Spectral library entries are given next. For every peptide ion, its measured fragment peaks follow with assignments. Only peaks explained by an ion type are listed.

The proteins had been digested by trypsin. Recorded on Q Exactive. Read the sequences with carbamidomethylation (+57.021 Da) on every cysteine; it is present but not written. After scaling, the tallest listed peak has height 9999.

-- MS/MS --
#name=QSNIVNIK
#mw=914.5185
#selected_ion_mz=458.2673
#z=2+
101.071	6157 <a1+>
129.102	9999 <y1-H2O+>
130.087	5903 <y1-NH3+>
147.113	8119 <y1+>
185.165	830 <int(IV-CO)>
188.104	809 <a2+>
198.087	2317 <b2-H2O+>
199.071	3257 <b2-NH3+>
200.139	7675 <int(NI-CO)>
202.082	1933 <int(SN)>
213.160	734 <int(IV)>
214.119	4558 <int(VN)>
216.098	1081 <b2+>
228.134	3408 <int(NI)>
260.196	3901 <y2+>
312.130	2641 <b3-H2O+>
313.114	3415 <b3-NH3+>
327.202	3232 <int(NIV)>
357.215	2424 <y3-NH3+>
374.240	6288 <y3+>
425.216	5654 <b4-H2O+>
449.262	1957 <precursor-H2O++>
473.309	7695 <y4+>
524.287	998 <b5-H2O+>
525.265	932 <b5-NH3+>
586.390	967 <y5+>
638.323	3996 <b6-H2O+>
683.410	727 <y6-NH3+>
787.470	1083 <y7+>
Probability: 0.99

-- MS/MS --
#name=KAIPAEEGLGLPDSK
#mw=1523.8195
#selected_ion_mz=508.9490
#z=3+
101.108	391 <a1+>
102.056	5063 <immonium E>
129.103	4401 <y1-H2O+>
130.086	1378 <y1-NH3+>
147.113	2491 <y1+>
183.113	248 <b2-NH3+>
197.130	278 <b4-NH3++>
200.140	426 <b2+>
228.134	459 <int(GLG)>
234.145	7397 <y2+>
295.213	821 <b3-H2O+>
298.138	2007 <int(PAE)>
300.118	1769 <int(PDS)>
313.224	2617 <b3+>
349.171	1323 <y3+>
410.276	545 <b4+>
428.215	1395 <y4-H2O+>
446.226	9999 <y4+>
453.317	327 <a5+>
481.315	2229 <b5+>
484.205	959 <int(PAEEG)>
559.311	332 <y5+>
610.355	2448 <b6+>
616.330	5336 <y6+>
786.431	767 <y8+>
796.417	2834 <b8+>
Probability: 0.99

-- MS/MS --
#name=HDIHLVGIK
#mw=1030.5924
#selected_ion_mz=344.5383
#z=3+
110.069	9999 <immonium H>
129.102	3420 <y1-H2O+>
130.087	3664 <y1-NH3+>
147.113	2536 <y1+>
185.165	482 <int(LV-CO)>
213.160	229 <int(LV)>
223.156	263 <int(IH-CO)>
235.083	276 <b2-H2O+>
251.150	362 <int(IH)>
253.093	3564 <b2+>
260.196	283 <y2+>
270.180	635 <int(LVG)>
317.218	776 <y3+>
348.167	1767 <b3-H2O+>
366.177	2458 <b3+>
386.707	225 <b7++>
416.289	374 <y4+>
475.240	4826 <a4+>
503.235	6884 <b4+>
529.365	207 <y5+>
616.324	680 <b5+>
Probability: 0.99

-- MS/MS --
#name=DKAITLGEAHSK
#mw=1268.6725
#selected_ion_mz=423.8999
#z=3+
102.056	638 <immonium E>
110.072	3698 <immonium H>
129.103	9999 <y1-H2O+>
130.086	852 <y1-NH3+>
147.113	1411 <y1+>
216.133	136 <a2+>
226.120	724 <b2-H2O+>
234.145	1037 <y2+>
244.131	816 <b2+>
277.140	201 <y5-H2O++>
296.135	515 <int(AHS)>
297.157	586 <b3-H2O+>
298.141	151 <b3-NH3+>
315.166	588 <b3+>
353.192	534 <y3-H2O+>
371.203	1246 <y3+>
395.168	895 <int(GEAH)>
400.256	163 <a4+>
428.250	301 <b4+>
442.241	1011 <y4+>
501.306	188 <a5+>
511.288	737 <b5-H2O+>
529.300	417 <b5+>
571.294	1528 <y5+>
610.294	776 <y6-H2O+>
628.306	2641 <y6+>
741.383	303 <y7+>
842.427	300 <y8+>
Probability: 0.99

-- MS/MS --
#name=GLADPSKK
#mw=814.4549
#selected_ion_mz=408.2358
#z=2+
129.103	3340 <y1-H2O+>
130.087	431 <y1-NH3+>
143.118	9999 <a2+>
147.113	607 <y1+>
157.098	130 <int(PS-CO)>
159.077	305 <int(AD-CO)>
171.113	2717 <b2+>
185.092	652 <int(PS)>
187.072	254 <int(AD)>
216.135	1035 <int(SK)>
257.197	233 <y2-H2O+>
275.208	1013 <y2+>
295.178	254 <int(PSK-H2O)>
300.120	100 <int(DPS)>
313.188	1974 <int(PSK)>
344.228	108 <y3-H2O+>
362.240	710 <y3+>
441.283	863 <y4-H2O+>
459.295	7836 <y4+>
574.317	460 <y5+>
645.358	2344 <y6+>
Probability: 0.99

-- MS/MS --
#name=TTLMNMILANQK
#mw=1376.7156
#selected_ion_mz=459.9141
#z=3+
101.070	1980 <immonium Q>
104.054	9999 <immonium M>
129.103	3147 <y1-H2O+>
130.087	4013 <y1-NH3+>
147.113	1209 <y1+>
185.093	2780 <b2-H2O+>
203.102	1667 <b2+>
257.161	1584 <y2-H2O+>
258.145	5497 <y2-NH3+>
275.173	2202 <y2+>
298.177	4118 <b3-H2O+>
299.174	1257 <int(LAN)>
314.148	948 <int(ANQ)>
316.191	2553 <b3+>
359.175	2069 <int(LMN)>
372.188	1980 <y3-NH3+>
377.132	375 <int(MNM)>
389.214	4162 <y3+>
427.232	556 <int(LANQ)>
429.219	327 <b4-H2O+>
543.261	607 <b5-H2O+>
556.306	828 <y5-NH3+>
561.272	903 <b5+>
573.336	8813 <y5+>
686.416	1083 <y6+>
692.312	464 <b6+>
Probability: 0.99